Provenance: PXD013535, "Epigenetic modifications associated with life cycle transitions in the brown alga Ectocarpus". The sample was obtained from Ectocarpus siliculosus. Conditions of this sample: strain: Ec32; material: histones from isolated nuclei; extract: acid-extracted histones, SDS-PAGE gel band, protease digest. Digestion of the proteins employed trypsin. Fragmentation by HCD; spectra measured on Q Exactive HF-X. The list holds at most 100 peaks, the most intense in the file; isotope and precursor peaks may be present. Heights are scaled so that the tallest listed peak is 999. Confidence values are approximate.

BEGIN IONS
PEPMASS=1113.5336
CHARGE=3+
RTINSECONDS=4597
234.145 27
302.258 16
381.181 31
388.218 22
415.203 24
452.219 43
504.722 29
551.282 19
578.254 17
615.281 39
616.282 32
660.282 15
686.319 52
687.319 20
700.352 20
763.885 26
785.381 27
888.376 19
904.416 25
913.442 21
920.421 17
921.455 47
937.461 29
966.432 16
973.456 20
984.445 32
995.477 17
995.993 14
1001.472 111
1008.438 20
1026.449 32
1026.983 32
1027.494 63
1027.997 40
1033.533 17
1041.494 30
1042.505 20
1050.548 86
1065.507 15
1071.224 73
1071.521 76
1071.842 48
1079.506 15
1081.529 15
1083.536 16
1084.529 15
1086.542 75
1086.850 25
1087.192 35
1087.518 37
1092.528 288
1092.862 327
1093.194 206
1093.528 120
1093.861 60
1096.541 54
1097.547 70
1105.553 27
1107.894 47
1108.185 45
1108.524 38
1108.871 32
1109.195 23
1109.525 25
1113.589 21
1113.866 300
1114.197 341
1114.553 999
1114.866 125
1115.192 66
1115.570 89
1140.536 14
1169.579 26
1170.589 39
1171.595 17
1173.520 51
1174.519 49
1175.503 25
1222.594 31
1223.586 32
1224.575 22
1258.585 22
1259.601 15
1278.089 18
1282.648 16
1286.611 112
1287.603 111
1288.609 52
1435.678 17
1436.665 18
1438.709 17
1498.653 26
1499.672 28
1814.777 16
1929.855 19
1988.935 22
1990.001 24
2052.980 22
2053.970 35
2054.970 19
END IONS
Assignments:
  234.145 y2 +SK
  686.319 y6
  785.381 y7 +V
  913.442 y8 +Q
  1041.494 y9 +Q
  1169.579 y10 +K
  2052.980 y18
  1026.983 y18(2+)
  1083.536 y19(2+) +L
  1026.449 b9
  1173.520 b10 +F
  1286.611 b11 +L
  1498.653 b13 +PD
  615.281 b5-NH3
  1008.438 b9-H2O
  504.722 b9-H2O(2+)
  578.254 b10-H2O(2+)
  1222.594 b11-CH4SO
  1140.536 b20-H2O(2+)
  616.282 b5-NH3 M+1
  687.319 y6 M+1
  1042.505 y9 M+1
  1174.519 b10 M+1
  1287.603 b11 M+1
  1288.609 b11 M+2
  2053.970 y18 M+1
  2054.970 y18 M+2
Peptide matches:
- M(+15.99)RVTQGCFSFLPDLSDDQIKQQVSYAMSK (confidence 90%)
Formula: C144H228N38O47S3
Theoretical neutral mass: 3337.5781 Da
Error: +0.3 ppm
Explained intensity: 17%
Bonds covered: 10 of 28
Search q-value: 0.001
Source protein: Ribulose bisphosphate carboxylase small subunit (rbcS, P24395)
Location: 1-29
Measured neutral mass: 3337.579 Da